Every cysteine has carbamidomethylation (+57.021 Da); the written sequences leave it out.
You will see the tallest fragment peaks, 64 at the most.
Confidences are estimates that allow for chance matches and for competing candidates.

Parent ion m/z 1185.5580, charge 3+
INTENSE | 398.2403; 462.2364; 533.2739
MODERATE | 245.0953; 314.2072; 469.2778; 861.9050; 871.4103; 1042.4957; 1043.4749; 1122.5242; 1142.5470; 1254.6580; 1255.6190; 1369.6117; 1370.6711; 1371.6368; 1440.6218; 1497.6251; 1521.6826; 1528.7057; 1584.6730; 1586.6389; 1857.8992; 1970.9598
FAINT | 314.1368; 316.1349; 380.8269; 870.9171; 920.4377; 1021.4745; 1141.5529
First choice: TIVFNTN[Deamidated]HDVLDGTETVISGASCTTNCLAPM[Oxidation]AK, probability 0.50 / TIVFN[Deamidated]TNHDVLDGTETVISGASCTTNCLAPM[Oxidation]AK, probability 0.45
Source protein: Glyceraldehyde-3-phosphate dehydrogenase (gapC, Q8DVV3); Residues: 131-163; Neutral mass: 3553.652 Da
Peaks accounted for (best match): 462.2364 (y(4)), 533.2739 (y(5)), 920.4377 (y(8)), 1021.4745 (y(9)), 1122.5242 (y(10)), 1369.6117 (y(12)), 1440.6218 (y(13)), 1497.6251 (y(14)), 1584.6730 (y(15)), 314.2072 (b(3)), 1043.4749 (b(9)), 1142.5470 (b(10)), 1255.6190 (b(11)), 1370.6711 (b(12)), 1528.7057 (b(14)), 1857.8992 (b(17)), 1970.9598 (b(18)), 398.2403 (y(4)-64), 469.2778 (y(5)-64), 870.9171 (b(16)-18^2+), 871.4103 (b(16)-17^2+), 245.0953 (int PM[Oxidation])

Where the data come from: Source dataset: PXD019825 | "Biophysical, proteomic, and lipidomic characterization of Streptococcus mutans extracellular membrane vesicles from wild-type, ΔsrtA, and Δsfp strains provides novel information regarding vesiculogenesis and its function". organism=Streptococcus mutans serotype C. Conditions of this sample: material: cytoplasmic membrane; medium: Terleckyj defined medium; genotype: sfp deletion. The proteins were cleaved with trypsin. The peptides were measured on Q Exactive HF.